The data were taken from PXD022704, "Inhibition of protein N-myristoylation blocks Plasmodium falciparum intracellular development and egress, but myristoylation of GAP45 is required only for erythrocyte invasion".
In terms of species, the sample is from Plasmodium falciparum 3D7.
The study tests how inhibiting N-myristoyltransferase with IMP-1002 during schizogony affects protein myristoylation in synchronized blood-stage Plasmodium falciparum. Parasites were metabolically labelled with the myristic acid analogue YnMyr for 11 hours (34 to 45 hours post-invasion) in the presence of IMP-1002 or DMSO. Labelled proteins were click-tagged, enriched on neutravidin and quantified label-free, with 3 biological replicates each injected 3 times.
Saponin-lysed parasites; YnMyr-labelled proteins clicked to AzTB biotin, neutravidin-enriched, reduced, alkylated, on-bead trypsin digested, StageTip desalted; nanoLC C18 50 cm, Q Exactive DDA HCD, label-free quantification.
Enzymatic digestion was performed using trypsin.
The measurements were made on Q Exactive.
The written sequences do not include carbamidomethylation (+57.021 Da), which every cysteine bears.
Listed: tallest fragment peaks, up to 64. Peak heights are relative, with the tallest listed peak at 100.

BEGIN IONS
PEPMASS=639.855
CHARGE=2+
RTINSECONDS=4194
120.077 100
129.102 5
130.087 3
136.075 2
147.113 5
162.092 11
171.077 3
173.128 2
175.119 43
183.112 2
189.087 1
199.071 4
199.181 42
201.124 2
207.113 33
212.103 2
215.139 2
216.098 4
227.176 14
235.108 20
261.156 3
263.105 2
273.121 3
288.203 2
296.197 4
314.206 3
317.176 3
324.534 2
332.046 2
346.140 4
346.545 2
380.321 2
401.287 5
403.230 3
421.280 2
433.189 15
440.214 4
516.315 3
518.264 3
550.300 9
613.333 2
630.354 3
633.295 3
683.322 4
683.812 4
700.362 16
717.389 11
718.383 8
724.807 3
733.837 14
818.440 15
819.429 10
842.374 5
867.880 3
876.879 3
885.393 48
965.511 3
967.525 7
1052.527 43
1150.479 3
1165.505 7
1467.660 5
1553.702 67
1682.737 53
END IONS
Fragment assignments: y1 +R 175.12, y2 +L 288.20, y3 +I 401.29, y4 +D 516.32, y5 +N 630.35, y6 +S 717.39, y7 +T 818.44, y8 +F 965.51, y9 +S 1052.53, b2 +LL 227.18, b3 +S 314.21, y5-NH3 613.33, y6-NH3 700.36, y9-NH3^2 518.26, b3-H2O 296.20, a2 199.18
Candidate peptides: {"LLSFTSNDILR": "99%"}
Chemical formula: C57H95N15O18
Monoisotopic mass: 1277.6980 Da
Matched intensity: 30%
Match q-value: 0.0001
Protein's organism: Plasmodium falciparum
Neutral mass: 1277.695 Da
Stretches of unproven order: none